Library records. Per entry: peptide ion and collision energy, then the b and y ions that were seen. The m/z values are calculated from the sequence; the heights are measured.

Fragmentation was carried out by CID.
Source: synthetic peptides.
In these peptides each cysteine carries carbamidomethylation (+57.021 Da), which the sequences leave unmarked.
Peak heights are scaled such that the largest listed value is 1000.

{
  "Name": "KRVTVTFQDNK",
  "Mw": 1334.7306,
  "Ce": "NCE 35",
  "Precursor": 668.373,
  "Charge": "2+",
  "ms2": [[261.156, 358, "y2"], [285.203, 24, "b2"], [326.158, 15, "y5^2+"], [343.221, 16, "b6^2+"], [376.183, 82, "y3"], [384.272, 33, "b3"], [416.756, 22, "b7^2+"], [426.217, 12, "y7^2+"], [476.740, 10, "y8^2+"], [480.785, 37, "b8^2+"], [485.319, 20, "b4"], [504.241, 40, "y4"], [526.275, 15, "y9^2+"], [538.298, 205, "b9^2+"], [584.388, 184, "b5"], [595.320, 167, "b10^2+"], [604.325, 588, "y10^2+"], [651.310, 291, "y5"], [685.436, 17, "b6"], [752.357, 133, "y6"], [832.504, 145, "b7"], [851.426, 33, "y7"], [952.473, 24, "y8"], [960.562, 264, "b8"], [1051.542, 68, "y9"], [1075.589, 1000, "b9"], [1189.632, 122, "b10"], [1207.643, 47, "y10"]]
}

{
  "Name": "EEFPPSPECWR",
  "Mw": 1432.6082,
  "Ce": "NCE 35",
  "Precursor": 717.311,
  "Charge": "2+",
  "ms2": [[259.092, 15, "b2"], [361.198, 13, "y2"], [374.166, 6, "y5^2+"], [406.161, 32, "b3"], [417.682, 3, "y6^2+"], [466.208, 10, "y7^2+"], [503.214, 6, "b4"], [514.735, 1000, "y8^2+"], [521.229, 16, "y3"], [588.269, 196, "y9^2+"], [600.266, 11, "b5"], [652.790, 16, "y10^2+"], [687.298, 61, "b6"], [747.324, 197, "y5"], [784.351, 4, "b7"], [834.356, 25, "y6"], [913.394, 8, "b8"], [931.409, 79, "y7"], [1028.462, 197, "y8"], [1073.424, 7, "b9"], [1175.530, 16, "y9"], [1259.504, 12, "b10"], [1304.573, 3, "y10"]]
}

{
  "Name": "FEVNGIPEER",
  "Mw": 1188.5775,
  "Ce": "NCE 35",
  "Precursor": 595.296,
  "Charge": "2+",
  "ms2": [[175.119, 17, "y1"], [277.118, 197, "b2"], [304.162, 48, "y2"], [322.174, 9, "y5^2+"], [376.187, 81, "b3"], [433.204, 28, "y3"], [457.241, 67, "y8^2+"], [490.230, 92, "b4"], [530.257, 1000, "y4"], [547.251, 45, "b5"], [643.341, 392, "y5"], [660.335, 142, "b6"], [700.362, 155, "y6"], [757.388, 14, "b7"], [814.405, 244, "y7"], [886.430, 21, "b8"], [913.474, 261, "y8"], [1015.473, 30, "b9"], [1042.516, 79, "y9"]]
}

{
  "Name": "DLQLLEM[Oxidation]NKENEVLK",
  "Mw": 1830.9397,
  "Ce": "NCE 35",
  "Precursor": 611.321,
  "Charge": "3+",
  "ms2": [[229.118, 112, "b2"], [260.197, 8, "y2"], [301.679, 1, "y5^2+"], [357.177, 154, "b3"], [359.265, 9, "y3"], [366.200, 2, "y6^2+"], [430.248, 8, "y7^2+"], [470.261, 133, "b4"], [487.269, 25, "y8^2+"], [488.308, 5, "y4"], [551.284, 34, "b9^2+"], [560.787, 84, "y9^2+"], [583.345, 159, "b5"], [602.351, 59, "y5"], [625.308, 381, "y10^2+"], [672.827, 5, "b11^2+"], [681.850, 586, "y11^2+"], [712.388, 34, "b6"], [731.393, 61, "y6"], [737.348, 10, "b12^2+"], [738.392, 1000, "y12^2+"], [786.882, 26, "b13^2+"], [802.422, 866, "y13^2+"], [843.424, 30, "b14^2+"], [858.964, 3, "y14^2+"], [859.423, 21, "b7"], [859.488, 21, "y7"], [973.466, 15, "b8"], [973.531, 15, "y8"], [1101.561, 2, "b9"], [1120.567, 1, "y9"], [1230.604, 1, "b10"]]
}

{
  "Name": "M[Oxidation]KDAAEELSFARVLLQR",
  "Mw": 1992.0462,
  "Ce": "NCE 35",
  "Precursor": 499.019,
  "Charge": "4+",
  "ms2": [[152.092, 1, "y2^2+"], [175.119, 27, "y1"], [196.086, 4, "b3^2+"], [208.634, 6, "y3^2+"], [231.604, 4, "b4^2+"], [262.177, 10, "y6^3+"], [265.176, 15, "y4^2+"], [267.123, 44, "b5^2+"], [276.138, 16, "b2"], [303.178, 38, "y2"], [331.644, 168, "b6^2+"], [334.878, 10, "y8^3+"], [363.889, 68, "y9^3+"], [391.165, 11, "b3"], [392.761, 50, "y6^2+"], [396.166, 348, "b7^2+"], [401.584, 150, "y10^3+"], [416.262, 163, "y3"], [428.280, 182, "y7^2+"], [444.598, 78, "y11^3+"], [452.708, 632, "b8^2+"], [455.887, 131, "b12^3+"], [462.202, 37, "b4"], [487.612, 153, "y12^3+"], [488.910, 18, "b13^3+"], [501.814, 8, "y8^2+"], [511.291, 10, "y13^3+"], [526.605, 59, "b14^3+"], [529.346, 41, "y4"], [533.239, 104, "b5"], [534.970, 21, "y14^3+"], [545.330, 1000, "y9^2+"], [564.299, 23, "b15^3+"], [569.758, 74, "b10^2+"], [573.313, 40, "y15^3+"], [601.872, 625, "y10^2+"], [605.276, 19, "b11^2+"], [606.985, 31, "b16^3+"], [616.011, 19, "y16^3+"], [628.414, 52, "y5"], [662.281, 104, "b6"], [666.393, 345, "y11^2+"], [683.327, 55, "b12^2+"], [730.915, 110, "y12^2+"], [732.861, 142, "b13^2+"], [766.433, 6, "y13^2+"], [784.515, 12, "y6"], [789.403, 26, "b14^2+"], [791.324, 204, "b7"], [801.952, 9, "y14^2+"], [859.465, 1, "y15^2+"], [904.408, 9, "b8"], [923.513, 2, "y16^2+"], [991.440, 4, "b9"]]
}

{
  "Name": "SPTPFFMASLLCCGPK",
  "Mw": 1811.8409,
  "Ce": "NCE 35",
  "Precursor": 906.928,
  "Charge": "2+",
  "ms2": [[286.140, 20, "b3"], [301.187, 39, "y3"], [383.193, 7, "b4"], [461.218, 86, "y4"], [503.246, 5, "y9^2+"], [530.261, 38, "b5"], [568.767, 13, "y10^2+"], [621.248, 383, "y5"], [642.301, 30, "y11^2+"], [677.329, 137, "b6"], [734.332, 482, "y6"], [764.361, 1000, "y13^2+"], [808.370, 135, "b7"], [814.885, 613, "y14^2+"], [847.416, 232, "y7"], [863.412, 119, "y15^2+"], [879.407, 177, "b8"], [934.448, 623, "y8"], [966.439, 39, "b9"], [1005.486, 677, "y9"], [1079.523, 132, "b10"], [1136.526, 619, "y10"], [1192.607, 132, "b11"], [1283.594, 479, "y11"], [1352.638, 34, "b12"], [1430.663, 68, "y12"], [1512.668, 26, "b13"], [1527.716, 614, "y13"], [1569.690, 31, "b14"], [1628.763, 55, "y14"], [1666.743, 8, "b15"]]
}

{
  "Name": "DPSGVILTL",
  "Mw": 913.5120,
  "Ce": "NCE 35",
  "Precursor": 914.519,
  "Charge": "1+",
  "ms2": [[300.119, 3, "b3"], [346.234, 2, "y3"], [357.140, 13, "b4"], [456.209, 168, "b5"], [459.318, 12, "y4"], [558.386, 4, "y5"], [569.293, 434, "b6"], [615.408, 9, "y6"], [682.377, 970, "b7"], [702.440, 13, "y7"], [783.425, 1000, "b8"], [799.492, 13, "y8"]]
}

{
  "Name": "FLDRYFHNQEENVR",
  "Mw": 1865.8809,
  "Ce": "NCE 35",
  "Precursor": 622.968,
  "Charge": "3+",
  "ms2": [[175.119, 7, "y1"], [259.140, 8, "y4^2+"], [261.160, 54, "b2"], [274.187, 49, "y2"], [348.179, 3, "b5^2+"], [376.187, 40, "b3"], [388.230, 272, "y3"], [421.713, 1, "b6^2+"], [444.712, 89, "y7^2+"], [490.243, 1000, "b7^2+"], [513.242, 390, "y8^2+"], [517.273, 523, "y4"], [532.288, 72, "b4"], [547.264, 741, "b8^2+"], [586.776, 125, "y9^2+"], [611.294, 514, "b9^2+"], [646.315, 785, "y5"], [668.307, 84, "y10^2+"], [675.815, 390, "b10^2+"], [695.351, 94, "b5"], [740.336, 172, "b11^2+"], [746.358, 216, "y11^2+"], [774.374, 743, "y6"], [797.358, 296, "b12^2+"], [803.871, 942, "y12^2+"], [842.420, 598, "b6"], [846.892, 279, "b13^2+"], [860.414, 237, "y13^2+"], [888.417, 854, "y7"], [979.478, 543, "b7"], [1025.476, 42, "y8"], [1093.521, 63, "b8"], [1221.580, 1, "b9"], [1335.608, 3, "y10"]]
}

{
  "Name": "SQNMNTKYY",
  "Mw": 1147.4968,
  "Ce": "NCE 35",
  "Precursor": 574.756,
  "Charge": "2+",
  "ms2": [[182.081, 297, "y1"], [216.098, 472, "b2"], [330.141, 186, "b3"], [345.145, 990, "y2"], [410.189, 25, "y6^2+"], [461.181, 222, "b4"], [467.210, 134, "y7^2+"], [473.239, 385, "y3"], [484.219, 389, "b8^2+"], [531.240, 56, "y8^2+"], [676.272, 278, "b6"], [688.330, 430, "y5"], [804.367, 763, "b7"], [819.371, 195, "y6"], [933.413, 1000, "y7"], [967.430, 794, "b8"]]
}

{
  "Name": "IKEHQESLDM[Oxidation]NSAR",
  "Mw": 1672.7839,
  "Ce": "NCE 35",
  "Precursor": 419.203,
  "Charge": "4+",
  "ms2": [[167.098, 6, "y3^2+"], [170.101, 1, "b4^3+"], [175.119, 31, "y1"], [186.118, 2, "b3^2+"], [212.787, 3, "b5^3+"], [224.119, 25, "y4^2+"], [242.186, 19, "b2"], [246.156, 354, "y2"], [254.648, 7, "b4^2+"], [255.801, 2, "b6^3+"], [284.812, 4, "b7^3+"], [297.637, 81, "y5^2+"], [318.677, 25, "b5^2+"], [322.507, 2, "b8^3+"], [333.188, 195, "y3"], [355.150, 15, "y6^2+"], [360.849, 58, "b9^3+"], [371.229, 11, "b3"], [426.714, 45, "b7^2+"], [447.231, 255, "y4"], [476.886, 1000, "b12^3+"], [483.256, 113, "b8^2+"], [500.565, 16, "b13^3+"], [508.288, 51, "b4"], [520.907, 7, "y13^3+"], [540.770, 556, "b9^2+"], [594.266, 5, "y5"], [614.287, 233, "b10^2+"], [636.346, 4, "b5"], [652.288, 2, "y11^2+"], [671.309, 76, "b11^2+"], [709.293, 3, "y6"], [714.825, 1, "b12^2+"], [716.810, 1, "y12^2+"], [750.343, 1, "b13^2+"], [765.389, 2, "b6"], [822.377, 1, "y7"], [852.421, 1, "b7"], [965.505, 1, "b8"], [1080.532, 1, "b9"]]
}